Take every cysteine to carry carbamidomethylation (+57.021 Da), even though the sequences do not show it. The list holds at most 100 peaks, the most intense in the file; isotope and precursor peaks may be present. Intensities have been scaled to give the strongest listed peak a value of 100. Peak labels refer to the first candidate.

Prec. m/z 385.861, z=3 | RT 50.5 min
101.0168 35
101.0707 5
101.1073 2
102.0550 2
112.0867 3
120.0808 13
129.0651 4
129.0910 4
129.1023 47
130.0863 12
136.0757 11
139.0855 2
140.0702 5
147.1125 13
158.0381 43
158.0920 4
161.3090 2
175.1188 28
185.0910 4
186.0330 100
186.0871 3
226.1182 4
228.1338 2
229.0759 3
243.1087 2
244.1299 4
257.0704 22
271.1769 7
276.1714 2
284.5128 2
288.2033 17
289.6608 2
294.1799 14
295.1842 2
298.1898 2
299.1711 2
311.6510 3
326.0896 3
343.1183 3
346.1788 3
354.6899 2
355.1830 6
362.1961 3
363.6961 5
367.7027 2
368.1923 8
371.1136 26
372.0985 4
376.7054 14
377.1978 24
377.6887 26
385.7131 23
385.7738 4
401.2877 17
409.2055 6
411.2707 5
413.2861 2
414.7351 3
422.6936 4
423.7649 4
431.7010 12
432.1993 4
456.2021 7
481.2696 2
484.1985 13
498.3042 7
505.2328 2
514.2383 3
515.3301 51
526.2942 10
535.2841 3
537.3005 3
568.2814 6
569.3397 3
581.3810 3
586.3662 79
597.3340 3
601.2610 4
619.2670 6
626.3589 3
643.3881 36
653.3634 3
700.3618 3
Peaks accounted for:
| m/z | ion |
|---|---|
| 147.11 | y1+ |
| 294.18 | y2+ |
| 409.21 | y3+ |
| 537.30 | y4+ |
| 700.36 | y5+ |
| 414.74 | y6++ |
| 456.20 | b4+ |
| 619.27 | b5+ |
| 431.70 | b7++ |
| 505.23 | b8++ |
| 129.10 | y1-H2O+ |
| 130.09 | y1-NH3+ |
| 276.17 | y2-H2O+ |
| 601.26 | b5-H2O+ |
| 422.69 | b7-H2O++ |
| 185.09 | a2+ |
| 101.11 | Imm-K |
| 102.06 | Imm-E |
| 120.08 | Imm-F |
| 136.08 | Imm-Y |
| 295.18 | y2+ iso1 |
| 432.20 | b7++ iso1 |
Shortlist:
- [Glu->pyro-Glu]-ETDKYKDFK (confidence 30%)

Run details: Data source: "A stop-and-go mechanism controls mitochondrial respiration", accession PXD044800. Source species: Saccharomyces cerevisiae. The sample: material: mitochondria. The sample was digested using trypsin. These spectra were measured on Orbitrap Exploris 480.